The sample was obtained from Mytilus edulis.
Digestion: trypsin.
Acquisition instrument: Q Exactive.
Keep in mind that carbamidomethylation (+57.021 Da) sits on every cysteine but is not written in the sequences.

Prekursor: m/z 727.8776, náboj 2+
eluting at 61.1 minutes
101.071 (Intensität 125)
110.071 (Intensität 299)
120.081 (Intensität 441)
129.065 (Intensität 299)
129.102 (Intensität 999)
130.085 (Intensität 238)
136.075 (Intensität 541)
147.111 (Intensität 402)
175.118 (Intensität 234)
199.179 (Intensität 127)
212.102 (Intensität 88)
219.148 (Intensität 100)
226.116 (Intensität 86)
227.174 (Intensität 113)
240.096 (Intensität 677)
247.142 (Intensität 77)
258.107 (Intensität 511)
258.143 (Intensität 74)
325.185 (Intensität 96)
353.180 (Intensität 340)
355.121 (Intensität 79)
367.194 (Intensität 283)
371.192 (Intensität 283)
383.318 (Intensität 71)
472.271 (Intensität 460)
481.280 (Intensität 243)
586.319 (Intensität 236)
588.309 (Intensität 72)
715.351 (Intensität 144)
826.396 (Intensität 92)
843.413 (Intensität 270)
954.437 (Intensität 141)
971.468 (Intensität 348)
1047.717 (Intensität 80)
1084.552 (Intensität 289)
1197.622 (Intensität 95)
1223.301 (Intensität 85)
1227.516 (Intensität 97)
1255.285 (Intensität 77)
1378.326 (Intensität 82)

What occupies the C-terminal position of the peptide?
K = lysine.

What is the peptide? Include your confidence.
#1 EQLLQQENPVEK	very high, 99%

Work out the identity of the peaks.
{"101.07": "imm(Q)", "129.10": "y1-H2O", "130.09": "y1-NH3", "147.11": "y1", "199.18": "internal LL-CO", "212.10": "internal NP", "227.17": "internal LL", "240.10": "b2-H2O", "258.11": "b2", "258.14": "y2-H2O", "353.18": "b3-H2O", "371.19": "b3", "472.27": "y4", "586.32": "y5", "715.35": "y6", "843.41": "y7", "954.44": "y8-NH3", "971.47": "y8", "1084.55": "y9"}

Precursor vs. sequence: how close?
Expected m/z 727.8779; deviation -0.4 ppm.